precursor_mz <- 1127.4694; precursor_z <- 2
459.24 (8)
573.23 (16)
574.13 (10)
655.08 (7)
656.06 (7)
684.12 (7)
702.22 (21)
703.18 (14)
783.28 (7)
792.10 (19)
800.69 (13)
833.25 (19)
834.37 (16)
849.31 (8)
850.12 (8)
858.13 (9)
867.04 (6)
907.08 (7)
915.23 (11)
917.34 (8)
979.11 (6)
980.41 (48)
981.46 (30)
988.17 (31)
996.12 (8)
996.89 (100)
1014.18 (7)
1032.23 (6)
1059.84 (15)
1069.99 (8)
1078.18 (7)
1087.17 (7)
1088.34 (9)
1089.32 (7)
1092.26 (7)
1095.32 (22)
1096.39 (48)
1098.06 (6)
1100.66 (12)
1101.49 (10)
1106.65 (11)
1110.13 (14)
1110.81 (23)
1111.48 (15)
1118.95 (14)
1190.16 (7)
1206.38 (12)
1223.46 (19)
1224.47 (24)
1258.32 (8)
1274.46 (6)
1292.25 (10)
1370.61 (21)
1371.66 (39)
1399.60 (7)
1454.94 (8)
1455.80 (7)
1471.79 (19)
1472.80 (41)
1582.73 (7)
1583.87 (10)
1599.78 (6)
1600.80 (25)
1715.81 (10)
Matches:
  FDYNDQTFQDFMENFHR | 0.99
PTMs: none
Elemental formula: C101H132N26O32S
Precursor mass error: +0.9 ppm
Explained intensity: 43%
Cleavages seen: 13 of 16
Source protein: Cytochrome P450 2C70 (Cyp2c70, Q91W64)
Residues: 187-203
Protein's organism: Mus musculus
Measured neutral mass: 2252.924 Da
Identified fragments: y15 2+ at 996.89; y7 at 980.41; y7 13C at 981.46; y8 at 1095.32; y5 at 702.22; y10 at 1370.61; y11 at 1471.79; y6 at 833.25; y9 at 1223.46; y4 at 573.23; y12 2+ at 800.69; y9-NH3 at 1206.38; y14 2+ at 915.23; y13 2+ at 858.13; y3 at 459.24; b5 at 655.08; y5-H2O at 684.12; b8-NH3 at 1014.18; b6 at 783.28; y12-NH3 at 1582.73; b10 at 1274.46; y12 at 1599.78

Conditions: Source species: Mus musculus. Recorded for this sample: material: liver; strain: Collaborative Cross inbred strains (mixed); mixed: 10 Collaborative Cross mice of both sexes plus pooled reference channel. The protease used was trypsin. Instrument: Orbitrap Fusion Lumos (fragmentation by CID). Fragment m/z values are accurate only to about 0.5.